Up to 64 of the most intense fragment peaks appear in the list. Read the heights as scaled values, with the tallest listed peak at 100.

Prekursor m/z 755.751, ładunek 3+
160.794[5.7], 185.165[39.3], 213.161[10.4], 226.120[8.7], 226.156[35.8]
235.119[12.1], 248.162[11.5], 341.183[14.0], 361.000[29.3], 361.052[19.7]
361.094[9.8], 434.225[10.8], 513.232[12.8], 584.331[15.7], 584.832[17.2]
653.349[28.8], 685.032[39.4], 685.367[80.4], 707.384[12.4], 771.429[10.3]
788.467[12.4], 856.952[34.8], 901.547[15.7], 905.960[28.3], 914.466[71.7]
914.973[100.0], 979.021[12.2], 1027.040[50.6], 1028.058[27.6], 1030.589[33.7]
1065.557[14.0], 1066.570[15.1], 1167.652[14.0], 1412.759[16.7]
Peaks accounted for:
| m/z | ion |
|---|---|
| 914.97 | y(16)^2 13C |
| 685.37 | y(18)^3 13C |
| 914.47 | y(16)^2 |
| 1027.04 | y(18)^2 |
| 685.03 | y(18)^3 |
| 185.17 | a(2) |
| 856.95 | y(15)^2 |
| 905.96 | y(16)-NH3^2 |
| 1412.76 | y(12) |
| 341.18 | internal PKD |
| 1065.56 | y(9) |
| 513.23 | internal PKDGD |
| 248.16 | y(2) |
| 434.23 | y(4) |
| 213.16 | b(2) |
Shortlist:
1. VIPKDGDKPHIQVEFKGETK, 0.90
Modified residues: none
Monoisotopic mass: 2264.2165 Da
Bonds covered: 7 of 19
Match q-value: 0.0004
Source protein: Heat shock cognate 70 kDa protein 1 (hspB, P36415)
Protein positions: 91-110
Residues whose order the peaks leave open: V1-I2, P3-K4, G6-K8, P9-I11, Q12-K16, G17-E18, T19-K20

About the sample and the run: Sample origin: Dictyostelium discoideum. Protease: trypsin. The fragmentation method was HCD, and the measurements were made on Q Exactive.